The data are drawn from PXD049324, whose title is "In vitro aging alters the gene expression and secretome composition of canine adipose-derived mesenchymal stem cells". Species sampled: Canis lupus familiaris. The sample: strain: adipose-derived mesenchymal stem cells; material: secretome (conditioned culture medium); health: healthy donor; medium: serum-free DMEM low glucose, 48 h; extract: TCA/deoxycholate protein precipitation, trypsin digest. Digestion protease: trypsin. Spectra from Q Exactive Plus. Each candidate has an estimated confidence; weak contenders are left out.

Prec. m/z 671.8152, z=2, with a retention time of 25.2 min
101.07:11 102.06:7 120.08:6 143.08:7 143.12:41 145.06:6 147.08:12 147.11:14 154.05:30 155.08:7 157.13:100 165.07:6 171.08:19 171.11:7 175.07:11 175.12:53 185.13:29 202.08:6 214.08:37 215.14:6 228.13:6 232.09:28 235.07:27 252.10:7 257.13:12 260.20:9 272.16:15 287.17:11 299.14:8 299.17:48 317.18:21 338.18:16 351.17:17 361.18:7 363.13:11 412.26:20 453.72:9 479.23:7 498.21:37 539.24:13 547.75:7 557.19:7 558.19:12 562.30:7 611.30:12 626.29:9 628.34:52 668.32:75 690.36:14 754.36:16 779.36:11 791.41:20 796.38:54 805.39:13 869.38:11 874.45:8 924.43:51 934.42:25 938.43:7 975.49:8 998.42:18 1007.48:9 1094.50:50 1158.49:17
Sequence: AISM[+15.9949]QQGLC[+57.0215]YR, probability 0.99
Modified residues: oxidation on M4 and carbamidomethylation on C9 | Matched intensity: 48% | Cleavages seen: 9 of 10 | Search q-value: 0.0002 | Residues whose order the peaks leave open: A1-I2
Fragment annotation: 101.07 is imm Q, 157.13 is a2+, 175.12 is y1+, 185.13 is b2+, 272.16 is b3+, 299.17 is int(QGL), 338.18 is y2+, 363.13 is int(SM[+15.9949]Q), 498.21 is y3+, 611.30 is y4+, 668.32 is y5+, 779.36 is y6-NH3+, 796.38 is y6+, 924.43 is y7+, 1007.48 is y8-CH4SO+, 1094.50 is y9-CH4SO+, 1158.49 is y9+